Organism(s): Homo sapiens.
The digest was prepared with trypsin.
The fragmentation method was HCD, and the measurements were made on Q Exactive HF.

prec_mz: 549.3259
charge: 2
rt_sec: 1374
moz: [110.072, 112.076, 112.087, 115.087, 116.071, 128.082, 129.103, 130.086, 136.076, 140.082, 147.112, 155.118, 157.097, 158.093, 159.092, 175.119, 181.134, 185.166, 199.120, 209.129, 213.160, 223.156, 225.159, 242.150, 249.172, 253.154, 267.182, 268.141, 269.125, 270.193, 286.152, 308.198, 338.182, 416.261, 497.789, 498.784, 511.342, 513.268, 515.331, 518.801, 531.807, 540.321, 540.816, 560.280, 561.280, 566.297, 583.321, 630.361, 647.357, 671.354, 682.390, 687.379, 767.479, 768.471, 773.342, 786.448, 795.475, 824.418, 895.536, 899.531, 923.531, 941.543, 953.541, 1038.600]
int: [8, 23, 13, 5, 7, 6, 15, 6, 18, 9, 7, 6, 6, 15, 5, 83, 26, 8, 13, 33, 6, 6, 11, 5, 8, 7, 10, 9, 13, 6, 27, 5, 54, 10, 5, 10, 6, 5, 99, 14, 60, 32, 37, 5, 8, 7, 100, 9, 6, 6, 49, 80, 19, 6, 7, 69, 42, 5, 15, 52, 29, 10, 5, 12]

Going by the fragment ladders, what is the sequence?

Precursor neutral mass is 1096.637 Da (m/z 549.3259, charge state 2+).

y ladder, read from the C-terminal end, beginning with water plus a proton (19.018):
y1 175.119: +156.101 = R
y3 416.261: +241.142 = a gap that may be L/I + Q (this step gives no order)
y4 515.331: +99.070 = V
y5 630.361: +115.030 = D
y6 687.379: +57.018 = G
y7 786.448: +99.069 = V
y8 899.531: +113.083 = L/I
MH+ exceeds the last y ion by 198.11, corresponding to a gap that may be P + T (this step gives no order)

b series from the N-terminal end, starting value H+ (1.007):
b 199.120: +198.113 = a gap that may be P + T (this step gives no order)
b 583.321: +384.201 = residues left unassigned
b 682.390: +99.069 = V
b 795.475: +113.085 = L/I
b 923.531: +128.056 = Q
From the final b ion to the whole peptide (MH+ minus water): 156.10 = R

Partial sequence: [198.113 Da]LVGDVLQR. Mass does not tell L from I, so L stands for either.

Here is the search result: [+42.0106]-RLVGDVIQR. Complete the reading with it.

The gap of 198.113 is [+42.0106]-R, calculated 198.112.
Peptide mass: 1096.635 Da (calculated).

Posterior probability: 0.90
Fragment matches:
imm(R-17) 112.087
internal VG-28 129.103
internal VG 157.097
y1-17 158.093
y1 175.119
internal LV-28 185.166
b1 199.120
internal LV 213.160
internal IQ 242.150
y2-17 286.152
y3 416.261
y4 515.331
prec-18^2 540.321
prec-17^2 540.816
b5-17 566.297
b5 583.321
y5 630.361
b6 682.390
y6 687.379
a7 767.479
y7 786.448
b7 795.475
a8 895.536
y8 899.531
b8 923.531